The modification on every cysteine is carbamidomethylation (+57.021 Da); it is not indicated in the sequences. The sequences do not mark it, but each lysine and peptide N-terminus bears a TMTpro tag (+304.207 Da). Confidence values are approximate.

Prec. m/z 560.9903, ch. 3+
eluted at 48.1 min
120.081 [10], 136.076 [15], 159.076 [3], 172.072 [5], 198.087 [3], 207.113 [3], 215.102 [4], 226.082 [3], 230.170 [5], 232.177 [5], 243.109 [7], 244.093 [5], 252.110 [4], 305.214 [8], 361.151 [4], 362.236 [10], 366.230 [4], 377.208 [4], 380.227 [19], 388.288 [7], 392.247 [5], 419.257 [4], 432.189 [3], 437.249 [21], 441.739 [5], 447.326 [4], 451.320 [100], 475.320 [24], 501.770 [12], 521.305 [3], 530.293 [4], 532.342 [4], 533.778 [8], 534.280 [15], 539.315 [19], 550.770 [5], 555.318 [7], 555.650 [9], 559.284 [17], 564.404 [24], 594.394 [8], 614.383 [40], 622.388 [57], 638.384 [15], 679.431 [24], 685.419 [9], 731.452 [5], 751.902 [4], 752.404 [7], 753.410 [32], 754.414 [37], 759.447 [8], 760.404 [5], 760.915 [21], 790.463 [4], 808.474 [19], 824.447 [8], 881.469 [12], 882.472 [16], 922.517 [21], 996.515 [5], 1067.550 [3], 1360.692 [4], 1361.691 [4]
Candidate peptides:
* GIFHNEDLK [99%]
Mods: only the fixed ones
Theoretical neutral mass: 1679.9492 Da
Backbone bonds with an ion: 8 of 8
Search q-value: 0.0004
Protein match: Ryanodine receptor 2 (Ryr2, E9Q401)
Peak assignments: imm(F) at 120.081, internal NE-H2O at 226.082, internal NE at 244.093, internal HN at 252.110, intact tag at 305.214, b1 at 362.236, b4++ at 380.227, b5++ at 437.249, a2 at 447.326, y1 at 451.320, b2 at 475.320, b6++ at 501.770, y6++ at 530.293, b7-NH3++ at 550.770, prec-NH3+++ at 555.318, prec-NH3+++ M+1 at 555.650, b7++ at 559.284, y2 at 564.404, a3 at 594.394, b3 at 622.388, y3 at 679.431, a4 at 731.452, b4 at 759.447, y4-H2O at 790.463, y4 at 808.474, y5 at 922.517

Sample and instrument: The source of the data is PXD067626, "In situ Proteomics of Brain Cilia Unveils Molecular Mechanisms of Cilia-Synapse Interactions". Sample source (organism): Mus musculus. The sample: extract: streptavidin-enriched biotinylated proteins; fraction: fraction 6. Digestion enzyme: trypsin. Tandem mass spectra were obtained by HCD.